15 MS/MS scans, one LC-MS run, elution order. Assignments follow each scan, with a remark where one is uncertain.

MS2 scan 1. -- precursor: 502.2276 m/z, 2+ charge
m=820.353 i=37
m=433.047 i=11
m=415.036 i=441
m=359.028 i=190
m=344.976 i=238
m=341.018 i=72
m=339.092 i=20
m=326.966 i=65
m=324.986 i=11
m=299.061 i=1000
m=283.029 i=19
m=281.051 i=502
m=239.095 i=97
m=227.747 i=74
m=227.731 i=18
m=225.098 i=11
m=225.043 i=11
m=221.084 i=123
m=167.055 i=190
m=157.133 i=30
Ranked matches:
  DLAQYDAAH, probability 0.35
  something else, probability 0.65
Fragment ions: no ion series assigned

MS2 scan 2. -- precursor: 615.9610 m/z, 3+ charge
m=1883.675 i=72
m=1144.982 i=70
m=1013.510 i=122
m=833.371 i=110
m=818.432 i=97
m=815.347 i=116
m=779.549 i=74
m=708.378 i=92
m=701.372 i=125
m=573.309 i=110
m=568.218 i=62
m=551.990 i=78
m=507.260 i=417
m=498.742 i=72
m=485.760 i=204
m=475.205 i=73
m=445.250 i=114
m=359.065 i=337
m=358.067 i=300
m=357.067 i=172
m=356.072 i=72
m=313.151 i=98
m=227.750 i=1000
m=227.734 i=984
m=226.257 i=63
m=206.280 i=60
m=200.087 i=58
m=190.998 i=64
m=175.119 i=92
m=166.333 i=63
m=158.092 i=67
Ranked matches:
  SGSETQGSVPSQQQGVGGR, probability 0.90
Fragment ions: y1-NH3 = 158.092 | y1 = 175.119 | int PSQ = 313.151 | y5 = 445.250 | y10-NH3^2 = 498.742 | y10^2 = 507.260 | y6 = 573.309 | y7 = 701.372 | b9-H2O = 815.347 | b9 = 833.371 | y10 = 1013.510

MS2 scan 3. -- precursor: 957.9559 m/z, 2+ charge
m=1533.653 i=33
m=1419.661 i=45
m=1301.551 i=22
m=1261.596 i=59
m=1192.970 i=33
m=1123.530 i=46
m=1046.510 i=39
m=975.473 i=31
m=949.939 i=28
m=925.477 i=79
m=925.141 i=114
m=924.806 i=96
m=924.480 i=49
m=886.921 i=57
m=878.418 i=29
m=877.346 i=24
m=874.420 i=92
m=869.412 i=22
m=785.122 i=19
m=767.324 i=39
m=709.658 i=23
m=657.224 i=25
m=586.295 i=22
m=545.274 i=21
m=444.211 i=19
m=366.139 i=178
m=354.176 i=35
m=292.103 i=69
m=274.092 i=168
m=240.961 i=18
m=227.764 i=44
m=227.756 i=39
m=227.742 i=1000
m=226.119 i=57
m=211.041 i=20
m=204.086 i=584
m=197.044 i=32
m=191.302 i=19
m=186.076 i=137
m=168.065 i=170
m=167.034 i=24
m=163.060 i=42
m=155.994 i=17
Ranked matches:
  AAPQQSASQATPMTQGQGR, probability 0.90
Fragment ions: y5 = 545.274 | b9 = 869.412 | y8 = 874.420 | y17-NH3^2 = 878.418 | y17^2 = 886.921 | y9 = 975.473 | y10 = 1046.510 | y12 = 1261.596 | y14 = 1419.661

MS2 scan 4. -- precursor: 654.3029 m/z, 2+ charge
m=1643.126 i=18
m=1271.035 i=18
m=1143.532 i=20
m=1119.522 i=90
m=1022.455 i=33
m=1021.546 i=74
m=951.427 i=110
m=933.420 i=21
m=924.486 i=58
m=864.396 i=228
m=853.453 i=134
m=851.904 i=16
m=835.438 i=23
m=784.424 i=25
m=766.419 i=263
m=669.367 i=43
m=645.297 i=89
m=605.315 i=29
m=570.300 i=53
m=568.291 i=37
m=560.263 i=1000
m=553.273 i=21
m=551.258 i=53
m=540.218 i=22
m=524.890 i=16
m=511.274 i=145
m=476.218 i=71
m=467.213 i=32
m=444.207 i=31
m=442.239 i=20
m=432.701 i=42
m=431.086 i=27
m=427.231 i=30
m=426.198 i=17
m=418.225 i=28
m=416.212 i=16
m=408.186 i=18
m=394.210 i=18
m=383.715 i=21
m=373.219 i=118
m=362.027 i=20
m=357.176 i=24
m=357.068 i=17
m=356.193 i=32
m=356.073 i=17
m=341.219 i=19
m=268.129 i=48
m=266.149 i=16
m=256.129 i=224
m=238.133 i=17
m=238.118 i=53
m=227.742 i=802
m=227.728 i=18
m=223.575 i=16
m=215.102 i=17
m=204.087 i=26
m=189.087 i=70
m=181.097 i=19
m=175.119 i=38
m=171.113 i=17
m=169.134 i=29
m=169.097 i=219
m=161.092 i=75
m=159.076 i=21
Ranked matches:
  STPASPVQS[Phospho]PTR, probability 0.99
Fragment ions: int AS = 159.076 | a2 = 161.092 | int PA = 169.097 | y1 = 175.119 | b2 = 189.087 | int PAS-H2O = 238.118 | int PAS = 256.129 | b3-H2O = 268.129 | y3-NH3 = 356.193 | b4 = 357.176 | y3 = 373.219 | y7-H3PO4^2 = 383.715 | a5 = 416.212 | b5-H2O = 426.198 | y8-H3PO4^2 = 427.231 | y7^2 = 432.701 | y4-H3PO4 = 442.239 | b5 = 444.207 | y8-H2O^2 = 467.213 | y8^2 = 476.218 | y10-H3PO4^2 = 511.274 | y4 = 540.218 | y10-H2O^2 = 551.258 | y10^2 = 560.263 | y5-H3PO4 = 570.300 | precursor-H3PO4^2 = 605.315 | precursor-H2O^2 = 645.297 | y6-H3PO4 = 669.367 | y7-H3PO4 = 766.419 | y8-H3PO4 = 853.453 | y7 = 864.396 | y9-H3PO4 = 924.486 | y8-H2O = 933.420 | y8 = 951.427 | y10-H3PO4 = 1021.546 | y9 = 1022.455 | y10 = 1119.522

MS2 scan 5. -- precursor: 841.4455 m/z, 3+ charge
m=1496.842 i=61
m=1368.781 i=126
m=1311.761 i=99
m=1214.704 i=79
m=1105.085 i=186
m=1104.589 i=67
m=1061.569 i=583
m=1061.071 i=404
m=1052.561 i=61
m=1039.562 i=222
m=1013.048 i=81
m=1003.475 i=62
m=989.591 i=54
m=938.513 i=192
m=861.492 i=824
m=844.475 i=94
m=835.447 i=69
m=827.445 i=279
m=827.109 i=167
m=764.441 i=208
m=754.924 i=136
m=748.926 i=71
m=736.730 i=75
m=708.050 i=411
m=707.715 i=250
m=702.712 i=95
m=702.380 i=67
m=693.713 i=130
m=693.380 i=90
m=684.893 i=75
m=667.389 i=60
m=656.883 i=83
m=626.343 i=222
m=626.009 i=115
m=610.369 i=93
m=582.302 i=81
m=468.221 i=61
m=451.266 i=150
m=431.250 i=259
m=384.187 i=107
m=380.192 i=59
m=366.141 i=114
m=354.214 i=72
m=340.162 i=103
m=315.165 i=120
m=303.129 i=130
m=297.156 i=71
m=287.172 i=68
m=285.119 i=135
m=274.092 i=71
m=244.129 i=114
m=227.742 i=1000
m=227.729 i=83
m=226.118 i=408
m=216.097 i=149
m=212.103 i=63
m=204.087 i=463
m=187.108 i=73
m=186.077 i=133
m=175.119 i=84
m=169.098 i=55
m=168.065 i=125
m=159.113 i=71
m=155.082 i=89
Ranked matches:
  VSGASPGGQQR[Deamidated]QGPPQKPPGPAGPIR, probability 0.98
Fragment ions: a2 = 159.113 | b2-H2O = 169.098 | y1 = 175.119 | b2 = 187.108 | int PGG = 212.103 | int SGA = 216.097 | b3-H2O = 226.118 | b3 = 244.129 | a4 = 287.172 | b4-H2O = 297.156 | int SGAS = 303.129 | b4 = 315.165 | int PGGQ = 340.162 | int PQK = 354.214 | int QGPP = 380.192 | b5-H2O = 384.187 | y9^2 = 431.250 | int PPQK = 451.266 | int PGGQQ = 468.221 | y6 = 610.369 | y7 = 667.389 | y14^2 = 684.893 | y15^2 = 748.926 | y8 = 764.441 | precursor-H2O^3 = 835.447 | y9-NH3 = 844.475 | y9 = 861.492 | y10 = 989.591 | y21-NH3^2 = 1052.561 | y21^2 = 1061.071 | y21^2 iso1 = 1061.569 | y22^2 = 1104.589 | y12 = 1214.704 | y13 = 1311.761 | y14 = 1368.781 | y15 = 1496.842

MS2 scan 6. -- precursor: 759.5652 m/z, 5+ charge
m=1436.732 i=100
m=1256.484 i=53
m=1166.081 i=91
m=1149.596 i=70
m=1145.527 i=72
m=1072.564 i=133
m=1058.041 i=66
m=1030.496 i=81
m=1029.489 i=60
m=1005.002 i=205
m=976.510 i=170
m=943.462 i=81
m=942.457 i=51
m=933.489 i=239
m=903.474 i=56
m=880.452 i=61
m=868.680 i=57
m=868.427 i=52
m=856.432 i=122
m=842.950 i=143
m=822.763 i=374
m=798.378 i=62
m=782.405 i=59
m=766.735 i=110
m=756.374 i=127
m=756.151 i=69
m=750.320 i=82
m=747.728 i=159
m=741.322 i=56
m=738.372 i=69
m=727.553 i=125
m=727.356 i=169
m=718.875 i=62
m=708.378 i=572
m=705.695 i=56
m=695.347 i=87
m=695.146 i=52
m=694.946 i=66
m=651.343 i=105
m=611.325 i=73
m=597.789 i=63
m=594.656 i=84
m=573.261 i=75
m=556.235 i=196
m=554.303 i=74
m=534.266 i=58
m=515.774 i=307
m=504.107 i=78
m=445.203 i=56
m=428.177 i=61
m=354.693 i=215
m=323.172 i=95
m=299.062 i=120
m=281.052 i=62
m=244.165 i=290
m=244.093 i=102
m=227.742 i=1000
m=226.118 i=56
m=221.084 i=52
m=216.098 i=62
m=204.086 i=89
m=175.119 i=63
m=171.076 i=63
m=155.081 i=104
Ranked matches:
  SSSETASSGLTTKASSEAN[Deamidated]ISSSVSKNSSSSGTSLLMPK, probability 0.50
  SSSETASSGLTTKASSEANISSSVSKNSSSSGTSLLMPK picked at isotope +1, probability 0.05
  something else, probability 0.45
Either deamidation, or the instrument picked a heavier isotope.
Fragment ions, assuming the first: b3-H2O = 244.093 | y2 = 244.165 | y14^2 = 718.875 | precursor-NH3^5 = 756.151 | y19^2 = 942.457 | y14 = 1436.732

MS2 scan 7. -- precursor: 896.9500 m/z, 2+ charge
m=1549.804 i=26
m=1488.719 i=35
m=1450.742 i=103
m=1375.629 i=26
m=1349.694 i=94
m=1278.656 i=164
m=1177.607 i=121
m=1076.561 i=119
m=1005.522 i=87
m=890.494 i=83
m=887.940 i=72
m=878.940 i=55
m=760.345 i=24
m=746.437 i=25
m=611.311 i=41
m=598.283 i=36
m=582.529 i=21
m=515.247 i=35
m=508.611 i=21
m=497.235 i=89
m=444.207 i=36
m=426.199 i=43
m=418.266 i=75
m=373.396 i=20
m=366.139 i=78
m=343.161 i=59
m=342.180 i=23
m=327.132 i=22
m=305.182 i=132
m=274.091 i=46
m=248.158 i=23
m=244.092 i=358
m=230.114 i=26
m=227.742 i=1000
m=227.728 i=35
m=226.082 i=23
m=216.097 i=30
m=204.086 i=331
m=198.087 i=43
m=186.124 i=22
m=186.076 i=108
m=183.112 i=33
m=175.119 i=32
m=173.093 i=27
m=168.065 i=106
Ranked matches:
  N[Deamidated]QVTATTADGSTQVIGTK, probability 0.95
  NQ[Deamidated]VTATTADGSTQVIGTK, probability 0.05
Too few site-determining ions to place the modification firmly.
Fragment ions, assuming the first: int TA = 173.093 | a2 = 216.097 | b2-H2O = 226.082 | int TQ = 230.114 | b2 = 244.092 | y2 = 248.158 | y3 = 305.182 | b3 = 343.161 | y4 = 418.266 | b4-H2O = 426.199 | b4 = 444.207 | b5-H2O = 497.235 | b5 = 515.247 | b6-H2O = 598.283 | y7 = 746.437 | precursor-H2O^2 = 887.940 | y9 = 890.494 | y10 = 1005.522 | y11 = 1076.561 | y12 = 1177.607 | y13 = 1278.656 | y14 = 1349.694 | b14 = 1375.629 | y15 = 1450.742 | b15 = 1488.719 | y16 = 1549.804

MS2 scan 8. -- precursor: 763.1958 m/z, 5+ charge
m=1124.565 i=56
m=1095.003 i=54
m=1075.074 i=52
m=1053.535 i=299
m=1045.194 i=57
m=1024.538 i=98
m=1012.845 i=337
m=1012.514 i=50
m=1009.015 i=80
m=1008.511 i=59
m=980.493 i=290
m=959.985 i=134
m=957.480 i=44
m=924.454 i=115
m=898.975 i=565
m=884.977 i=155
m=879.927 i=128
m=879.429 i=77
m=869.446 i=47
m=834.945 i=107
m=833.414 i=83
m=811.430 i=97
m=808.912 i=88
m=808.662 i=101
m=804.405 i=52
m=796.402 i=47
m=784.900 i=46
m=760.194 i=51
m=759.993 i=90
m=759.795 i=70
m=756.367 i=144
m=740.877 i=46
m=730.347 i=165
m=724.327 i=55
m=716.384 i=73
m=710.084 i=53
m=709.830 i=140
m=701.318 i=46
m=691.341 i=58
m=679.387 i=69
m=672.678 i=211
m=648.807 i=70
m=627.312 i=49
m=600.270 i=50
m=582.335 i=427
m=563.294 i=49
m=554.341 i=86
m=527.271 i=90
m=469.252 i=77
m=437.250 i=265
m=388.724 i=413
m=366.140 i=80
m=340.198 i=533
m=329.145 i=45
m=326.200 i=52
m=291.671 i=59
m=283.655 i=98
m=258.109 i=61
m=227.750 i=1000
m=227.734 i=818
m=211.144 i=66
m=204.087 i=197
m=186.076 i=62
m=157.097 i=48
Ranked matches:
  TNRPLPPPPSQRPTEQPPGVGQVQEAPSIGVNN[Deamidated]SHK, probability 0.50
  TNRPLPPPPSQRPTEQPPGVGQVQEAPSIGVN[Deamidated]NSHK, probability 0.45
Too few site-determining ions to place the modification firmly.
Fragment ions, assuming the first: int GV = 157.097 | int PL = 211.144 | int EQ = 258.109 | b5^2 = 291.671 | int QEA = 329.145 | b6^2 = 340.198 | b7^2 = 388.724 | b8^2 = 437.250 | b4 = 469.252 | y10^2 = 527.271 | a5 = 554.341 | b5 = 582.335 | y5 = 600.270 | y12^2 = 627.312 | y20^3 = 672.678 | b6 = 679.387 | y13^2 = 691.341 | b20^3 = 716.384 | y14^2 = 740.877 | y7 = 756.367 | precursor-NH3^5 = 759.795 | precursor-NH3^5 iso1 = 759.993 | precursor-NH3^5 iso2 = 760.194 | y16^2 = 833.414 | b15^2 = 834.945 | y8 = 869.446 | b16^2 = 898.975 | y19^2 = 959.985 | y28^3 = 980.493 | y20^2 = 1008.511 | y20^2 iso1 = 1009.015 | y29^3 = 1012.845 | b19^2 = 1024.538 | y30^3 = 1045.194 | y10 = 1053.535 | y11 = 1124.565

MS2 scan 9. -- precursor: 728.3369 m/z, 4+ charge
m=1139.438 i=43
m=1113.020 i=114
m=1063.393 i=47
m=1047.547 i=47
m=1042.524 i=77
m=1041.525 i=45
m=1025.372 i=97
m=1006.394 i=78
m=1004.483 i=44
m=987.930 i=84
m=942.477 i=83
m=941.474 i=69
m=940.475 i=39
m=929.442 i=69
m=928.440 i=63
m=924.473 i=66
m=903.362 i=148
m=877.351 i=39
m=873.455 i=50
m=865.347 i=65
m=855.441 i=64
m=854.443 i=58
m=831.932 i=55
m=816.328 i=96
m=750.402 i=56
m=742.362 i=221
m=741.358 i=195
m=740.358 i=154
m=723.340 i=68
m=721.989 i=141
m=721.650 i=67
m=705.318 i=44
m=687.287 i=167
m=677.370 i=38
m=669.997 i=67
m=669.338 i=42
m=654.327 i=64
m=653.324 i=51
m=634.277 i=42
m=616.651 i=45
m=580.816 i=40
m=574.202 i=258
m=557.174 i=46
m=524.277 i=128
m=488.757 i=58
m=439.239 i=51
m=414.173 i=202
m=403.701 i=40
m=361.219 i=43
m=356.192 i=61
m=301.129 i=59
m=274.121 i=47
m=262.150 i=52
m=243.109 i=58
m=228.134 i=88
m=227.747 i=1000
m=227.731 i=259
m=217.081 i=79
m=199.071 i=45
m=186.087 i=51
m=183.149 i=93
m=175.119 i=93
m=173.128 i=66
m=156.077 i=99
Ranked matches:
  LNQATVTSNRPGLFYGQC[Carbamidomethyl]SEIC[Carbamidomethyl]GSNH, probability 0.90
Fragment ions: y1 = 156.077 | b2 = 228.134 | b3 = 356.192 | y4 = 414.173 | y5-NH3 = 557.174 | y5 = 574.202 | y6 = 687.287 | b14^2 = 750.402 | y7 = 816.328 | b15^2 = 831.932 | y8 = 903.362 | b17^2 = 924.473 | b18^2 = 1004.483 | y9 = 1063.393

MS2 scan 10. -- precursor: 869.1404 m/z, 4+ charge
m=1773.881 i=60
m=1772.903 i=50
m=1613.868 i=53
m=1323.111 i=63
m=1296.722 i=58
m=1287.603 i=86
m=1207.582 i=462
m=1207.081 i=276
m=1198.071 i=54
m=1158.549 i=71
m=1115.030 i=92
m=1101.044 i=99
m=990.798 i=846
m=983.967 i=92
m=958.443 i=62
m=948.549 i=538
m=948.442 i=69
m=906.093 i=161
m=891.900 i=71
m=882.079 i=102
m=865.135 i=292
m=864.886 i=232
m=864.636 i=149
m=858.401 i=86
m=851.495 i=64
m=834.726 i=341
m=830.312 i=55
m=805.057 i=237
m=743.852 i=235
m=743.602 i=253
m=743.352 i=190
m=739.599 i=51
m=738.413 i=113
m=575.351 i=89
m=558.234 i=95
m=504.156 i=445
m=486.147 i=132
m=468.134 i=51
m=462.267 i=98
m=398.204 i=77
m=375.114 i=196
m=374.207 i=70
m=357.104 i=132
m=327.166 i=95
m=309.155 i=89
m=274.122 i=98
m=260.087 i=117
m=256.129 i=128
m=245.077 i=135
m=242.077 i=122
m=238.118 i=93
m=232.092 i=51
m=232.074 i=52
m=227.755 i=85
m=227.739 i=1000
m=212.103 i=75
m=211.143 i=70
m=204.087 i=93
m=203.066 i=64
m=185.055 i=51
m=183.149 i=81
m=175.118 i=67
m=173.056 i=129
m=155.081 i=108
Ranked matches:
  DGSDEPGTAAC[Carbamidomethyl]PN[Deamidated]GSFHC[Carbamidomethyl]TNTGYKPLYILSSR, probability 0.90
Fragment ions: int PG = 155.081 | b2 = 173.056 | y1 = 175.118 | int PL-CO = 183.149 | int SD-H2O = 185.055 | int SD = 203.066 | int PL = 211.143 | int AC[Carbamidomethyl] = 232.074 | a3 = 232.092 | int PGT-H2O = 238.118 | b3-H2O = 242.077 | int DE = 245.077 | int PGT = 256.129 | b3 = 260.087 | int PGTA = 327.166 | b4-H2O = 357.104 | int PLY = 374.207 | b4 = 375.114 | int PGTAA = 398.204 | y4 = 462.267 | b5-H2O = 486.147 | b5 = 504.156 | int PGTAAC[Carbamidomethyl] = 558.234 | y5 = 575.351 | y6 = 738.413 | y21^3 = 805.057 | b9 = 830.312 | y7 = 851.495 | y22^3 = 858.401 | precursor-H2O^4 = 864.636 | precursor-NH3^4 = 864.886 | precursor-NH3^4 iso1 = 865.135 | y23^3 = 882.079 | y8 = 948.549 | y26^3 = 958.443 | y27^3 = 990.798 | y19^2 = 1101.044 | y20^2 = 1158.549 | y21-H2O^2 = 1198.071 | y21^2 = 1207.081 | y21^2 iso1 = 1207.582 | y11 = 1296.722 | y15 = 1772.903

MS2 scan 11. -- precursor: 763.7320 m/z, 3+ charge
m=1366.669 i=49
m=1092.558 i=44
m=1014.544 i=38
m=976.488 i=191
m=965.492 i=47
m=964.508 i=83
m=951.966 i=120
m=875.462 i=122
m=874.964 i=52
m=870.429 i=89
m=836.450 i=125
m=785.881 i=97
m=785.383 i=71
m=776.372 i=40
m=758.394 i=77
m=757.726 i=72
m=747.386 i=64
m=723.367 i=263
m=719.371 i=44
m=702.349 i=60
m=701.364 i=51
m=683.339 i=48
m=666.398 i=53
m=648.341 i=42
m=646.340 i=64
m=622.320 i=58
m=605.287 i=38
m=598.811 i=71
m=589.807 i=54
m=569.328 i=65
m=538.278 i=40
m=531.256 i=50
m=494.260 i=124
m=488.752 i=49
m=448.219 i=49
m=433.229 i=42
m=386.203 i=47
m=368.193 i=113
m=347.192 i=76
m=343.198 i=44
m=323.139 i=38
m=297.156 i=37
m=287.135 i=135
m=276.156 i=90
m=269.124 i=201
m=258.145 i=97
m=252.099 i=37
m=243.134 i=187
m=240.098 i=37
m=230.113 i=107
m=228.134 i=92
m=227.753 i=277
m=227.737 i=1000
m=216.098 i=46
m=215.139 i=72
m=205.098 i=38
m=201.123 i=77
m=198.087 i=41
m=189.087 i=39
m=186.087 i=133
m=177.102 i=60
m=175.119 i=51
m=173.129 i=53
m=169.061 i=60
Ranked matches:
  IEVQVQSLDTTVTQTAEAVEK, probability 0.90
Fragment ions: a2 = 215.139 | b2 = 243.134 | y2-H2O = 258.145 | y2 = 276.156 | y9^2 = 488.752 | y10^2 = 538.278 | b5 = 569.328 | y6 = 646.340 | y7 = 747.386 | precursor-H2O^3 = 757.726 | y18-H2O^2 = 965.492 | y9 = 976.488

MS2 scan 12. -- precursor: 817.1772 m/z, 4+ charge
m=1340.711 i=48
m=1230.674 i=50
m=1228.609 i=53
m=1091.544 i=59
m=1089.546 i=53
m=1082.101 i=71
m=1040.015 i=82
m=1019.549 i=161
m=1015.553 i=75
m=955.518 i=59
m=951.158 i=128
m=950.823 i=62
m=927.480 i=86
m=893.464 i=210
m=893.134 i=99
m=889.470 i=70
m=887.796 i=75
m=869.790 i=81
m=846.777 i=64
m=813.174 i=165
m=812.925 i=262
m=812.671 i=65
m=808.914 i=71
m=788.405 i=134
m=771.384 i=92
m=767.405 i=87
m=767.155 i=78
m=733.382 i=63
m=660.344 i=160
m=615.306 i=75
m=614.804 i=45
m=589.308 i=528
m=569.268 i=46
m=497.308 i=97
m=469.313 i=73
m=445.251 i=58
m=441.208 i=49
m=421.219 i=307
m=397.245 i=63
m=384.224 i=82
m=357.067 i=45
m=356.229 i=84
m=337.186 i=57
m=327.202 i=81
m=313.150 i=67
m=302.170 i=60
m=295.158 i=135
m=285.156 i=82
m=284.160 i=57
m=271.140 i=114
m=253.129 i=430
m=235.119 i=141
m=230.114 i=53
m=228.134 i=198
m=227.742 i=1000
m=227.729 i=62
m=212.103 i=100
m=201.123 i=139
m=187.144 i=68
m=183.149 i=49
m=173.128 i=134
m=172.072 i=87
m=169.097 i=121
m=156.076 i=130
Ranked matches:
  SITIANQTN[Deamidated]C[Carbamidomethyl]PLYVTKVMSKSAAEVIAQAR, probability 0.30
  SITIAN[Deamidated]QTNC[Carbamidomethyl]PLYVTKVMSKSAAEVIAQAR, probability 0.25
  something else, probability 0.45
Too few site-determining ions to place the modification firmly.
Fragment ions, assuming the first: a2 = 173.128 | b2 = 201.123 | b3-H2O = 284.160 | b3 = 302.170 | b4-H2O = 397.245 | y4 = 445.251 | y28^4 = 767.155 | y28^4 iso1 = 767.405 | precursor-H2O^4 = 812.671 | precursor-NH3^4 = 812.925 | precursor-NH3^4 iso1 = 813.174 | y23^3 = 846.777 | y24^3 = 889.470 | y25^3 = 927.480 | y26^3 = 951.158 | y10 = 1015.553 | y12 = 1230.674

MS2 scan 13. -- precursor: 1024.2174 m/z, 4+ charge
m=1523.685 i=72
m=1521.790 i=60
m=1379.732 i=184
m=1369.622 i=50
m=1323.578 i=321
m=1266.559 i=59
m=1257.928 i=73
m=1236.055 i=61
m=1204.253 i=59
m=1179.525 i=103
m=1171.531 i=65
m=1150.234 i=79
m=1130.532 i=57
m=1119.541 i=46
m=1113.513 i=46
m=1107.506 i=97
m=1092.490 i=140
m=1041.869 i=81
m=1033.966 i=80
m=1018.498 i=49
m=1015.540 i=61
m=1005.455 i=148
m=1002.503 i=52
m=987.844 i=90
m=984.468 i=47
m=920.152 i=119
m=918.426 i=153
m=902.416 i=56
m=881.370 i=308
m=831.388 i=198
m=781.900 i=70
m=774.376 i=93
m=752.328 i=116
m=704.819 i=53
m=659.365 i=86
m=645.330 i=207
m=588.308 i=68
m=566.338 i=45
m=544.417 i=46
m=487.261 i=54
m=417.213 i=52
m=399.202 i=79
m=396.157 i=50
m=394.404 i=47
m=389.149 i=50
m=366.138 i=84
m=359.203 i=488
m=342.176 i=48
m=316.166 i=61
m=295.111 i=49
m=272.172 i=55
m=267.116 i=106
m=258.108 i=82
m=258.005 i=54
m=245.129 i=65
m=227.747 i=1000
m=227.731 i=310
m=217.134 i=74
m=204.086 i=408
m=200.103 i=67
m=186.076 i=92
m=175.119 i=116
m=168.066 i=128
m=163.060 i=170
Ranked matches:
  MYTDIQEPM[Oxidation]LNAAQEQFGGNPFATVGSSSSSGEGTQPSR picked at isotope +1, probability 0.50
  MYTDIQEP[Oxidation]MLNAAQEQFGGNPFATVGSSSSSGEGTQPSR picked at isotope +1, probability 0.30
  something else, probability 0.20
Too few site-determining ions to place the modification firmly.
Fragment ions, assuming the first: y1 = 175.119 | int AQ = 200.103 | y2-NH3 = 245.129 | int QE = 258.108 | a2 = 267.116 | b2 = 295.111 | int PFA = 316.166 | y3-NH3 = 342.176 | y3 = 359.203 | b3 = 396.157 | int PFAT = 417.213 | y4 = 487.261 | y5 = 588.308 | y6 = 645.330 | b6 = 752.328 | y7 = 774.376 | y8 = 831.388 | b7 = 881.370 | y9 = 918.426 | y10 = 1005.455 | y22^2 = 1033.966 | y11 = 1092.490 | y23^2 = 1107.506 | y24^2 = 1171.531 | y12 = 1179.525 | y25^2 = 1236.055 | y13 = 1266.559 | y14 = 1323.578 | y16 = 1523.685

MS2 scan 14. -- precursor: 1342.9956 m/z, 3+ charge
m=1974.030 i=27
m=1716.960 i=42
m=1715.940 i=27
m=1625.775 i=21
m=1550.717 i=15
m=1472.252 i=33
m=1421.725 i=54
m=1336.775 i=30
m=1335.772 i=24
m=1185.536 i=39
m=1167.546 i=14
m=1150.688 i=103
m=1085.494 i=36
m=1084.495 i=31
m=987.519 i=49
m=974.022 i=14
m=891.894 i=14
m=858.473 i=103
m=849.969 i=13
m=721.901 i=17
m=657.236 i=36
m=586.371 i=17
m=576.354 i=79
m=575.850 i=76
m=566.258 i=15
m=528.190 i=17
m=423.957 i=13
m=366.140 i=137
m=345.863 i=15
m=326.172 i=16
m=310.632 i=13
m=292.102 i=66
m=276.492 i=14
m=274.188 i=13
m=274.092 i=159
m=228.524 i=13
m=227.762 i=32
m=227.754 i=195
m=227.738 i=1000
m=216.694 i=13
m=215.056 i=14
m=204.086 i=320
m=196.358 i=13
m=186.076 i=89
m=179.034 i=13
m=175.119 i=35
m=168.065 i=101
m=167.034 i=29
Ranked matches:
  EGTPDTGQQAVTPDLALAC[Carbamidomethyl]QPC[Carbamidomethyl]PPAN[Deamidated]GQPPLGSLQALVR picked at isotope +1, probability 0.60
  something else, probability 0.40
Fragment ions: y1 = 175.119 | y2 = 274.188 | y11^2 = 575.850 | y11^2 iso1 = 576.354 | y5 = 586.371 | y17-NH3^2 = 849.969 | y17^2 = 858.473 | b11 = 1084.495 | b11 iso1 = 1085.494 | y11 = 1150.688 | b12 = 1185.536 | y13 = 1335.772 | y13 iso1 = 1336.775 | y17 = 1715.940

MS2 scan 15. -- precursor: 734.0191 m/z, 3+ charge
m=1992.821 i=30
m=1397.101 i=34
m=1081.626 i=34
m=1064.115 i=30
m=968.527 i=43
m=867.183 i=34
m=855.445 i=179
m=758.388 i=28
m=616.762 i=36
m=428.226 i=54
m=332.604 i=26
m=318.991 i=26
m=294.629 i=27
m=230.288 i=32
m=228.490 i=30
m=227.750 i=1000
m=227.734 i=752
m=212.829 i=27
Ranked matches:
  ALQAEEM[Oxidation]EQADLEVALSLHS, probability 0.60
  NTNDANSC[Carbamidomethyl]QIIIPQNQVNR picked at isotope +1, probability 0.15
  something else, probability 0.25
Another sequence also explains some of the peaks.
Fragment ions, assuming the first: y8^2 = 428.226 | y8 = 855.445 | y9 = 968.527

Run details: The digestion used trypsin. The technique used to fragment the peptides was HCD.